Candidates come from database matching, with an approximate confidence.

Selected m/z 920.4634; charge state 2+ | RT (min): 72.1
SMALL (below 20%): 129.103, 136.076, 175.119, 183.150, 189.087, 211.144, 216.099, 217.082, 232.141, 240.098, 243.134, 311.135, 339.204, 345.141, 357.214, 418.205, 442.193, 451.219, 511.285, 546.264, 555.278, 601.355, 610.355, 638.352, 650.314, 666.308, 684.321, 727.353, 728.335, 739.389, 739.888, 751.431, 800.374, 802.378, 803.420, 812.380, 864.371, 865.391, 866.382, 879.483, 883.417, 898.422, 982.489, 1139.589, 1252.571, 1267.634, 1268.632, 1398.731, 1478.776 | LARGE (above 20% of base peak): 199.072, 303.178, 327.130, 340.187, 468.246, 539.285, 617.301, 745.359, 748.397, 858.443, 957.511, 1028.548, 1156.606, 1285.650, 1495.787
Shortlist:
1. DTQPLEQAVLQAQDAGR (confident, 99%)
Modified residues: none | Calculated mass: 1838.9123 Da | Mass error: -0.0 ppm | Explained intensity: 90% | Bonds covered: 15 of 16 | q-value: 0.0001 | Observed mass: 1838.912 Da
Annotation:
| m/z | ion |
|---|---|
| 175.12 | y(1) |
| 183.15 | int(PL-CO) |
| 189.09 | a(2) |
| 199.07 | b(2)-H2O |
| 211.14 | int(PL) |
| 217.08 | b(2) |
| 232.14 | y(2) |
| 243.13 | int(LE) |
| 303.18 | y(3) |
| 327.13 | b(3)-H2O |
| 339.20 | int(QPL) |
| 340.19 | int(PLE) |
| 345.14 | b(3) |
| 418.21 | y(4) |
| 442.19 | b(4) |
| 468.25 | int(QPLE) |
| 539.29 | int(PLEQA) |
| 546.26 | y(5) |
| 555.28 | b(5) |
| 617.30 | y(6) |
| 638.35 | int(PLEQAV) |
| 666.31 | b(6)-H2O |
| 684.32 | b(6) |
| 727.35 | y(7)-H2O |
| 728.34 | y(7)-NH3 |
| 739.39 | y(14)-H2O²⁺ |
| 739.89 | y(14)-NH3²⁺ |
| 745.36 | y(7) |
| 748.40 | y(14)²⁺ |
| 803.42 | y(15)-H2O²⁺ |
| 812.38 | b(7) |
| 858.44 | y(8) |
| 866.38 | b(8)-NH3 |
| 883.42 | b(8) |
| 957.51 | y(9) |
| 982.49 | b(9) |
| 1028.55 | y(10) |
| 1139.59 | y(11)-NH3 |
| 1156.61 | y(11) |
| 1267.63 | y(12)-H2O |
| 1268.63 | y(12)-NH3 |
| 1285.65 | y(12) |
| 1398.73 | y(13) |
| 1495.79 | y(14) |

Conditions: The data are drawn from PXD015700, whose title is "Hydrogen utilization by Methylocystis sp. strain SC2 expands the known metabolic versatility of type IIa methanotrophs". Taxonomy: Methylocystis hydrogenophila. Enzymatic digestion was performed using trypsin. MS/MS acquired on Q Exactive.